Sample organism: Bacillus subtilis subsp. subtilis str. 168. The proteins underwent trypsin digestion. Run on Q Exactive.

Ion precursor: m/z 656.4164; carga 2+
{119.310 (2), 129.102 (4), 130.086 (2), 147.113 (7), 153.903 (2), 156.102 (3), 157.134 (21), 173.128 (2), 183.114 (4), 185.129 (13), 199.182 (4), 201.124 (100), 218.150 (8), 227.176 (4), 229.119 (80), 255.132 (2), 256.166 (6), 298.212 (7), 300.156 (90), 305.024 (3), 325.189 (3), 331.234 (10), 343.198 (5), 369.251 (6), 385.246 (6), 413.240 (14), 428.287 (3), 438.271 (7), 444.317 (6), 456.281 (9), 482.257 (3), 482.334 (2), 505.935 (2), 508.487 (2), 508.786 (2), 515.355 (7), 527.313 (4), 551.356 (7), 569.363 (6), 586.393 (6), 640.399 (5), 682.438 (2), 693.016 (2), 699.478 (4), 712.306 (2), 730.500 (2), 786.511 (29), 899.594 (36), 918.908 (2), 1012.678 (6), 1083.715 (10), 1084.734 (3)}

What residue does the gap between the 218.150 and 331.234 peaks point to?
A difference of 113.084 is observed; it matches leucine or isoleucine (L/I), residue mass 113.084.

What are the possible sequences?
DIAILSLAALLAK - 99%

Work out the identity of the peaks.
[(147.11, "y(1) +K"), (218.15, "y(2) +A"), (331.23, "y(3) +L"), (444.32, "y(4) +L"), (515.36, "y(5) +A"), (586.39, "y(6) +A"), (699.48, "y(7) +L"), (786.51, "y(8) +S"), (899.59, "y(9) +L"), (1012.68, "y(10) +I"), (1083.72, "y(11) +A"), (229.12, "b(2) +DI"), (300.16, "b(3) +A"), (413.24, "b(4) +I"), (129.10, "y(1)-H2O"), (130.09, "y(1)-NH3"), (569.36, "y(6)-NH3"), (385.25, "y(8)-NH3++"), (201.12, "a(2)"), (157.13, "internal IA-CO"), (185.13, "internal IA"), (199.18, "internal IL-CO"), (227.18, "internal IL"), (256.17, "internal LAA"), (298.21, "internal IAI"), (343.20, "internal SLAA"), (369.25, "internal LAAL")]

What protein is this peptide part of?
Uncharacterized protein YeaC (yeaC, P94474), residues 27 to 39.

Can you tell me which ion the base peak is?
The annotation at m/z 201.124 is a(2), which stands for the first 2 residues (DI), charge 1+, minus CO.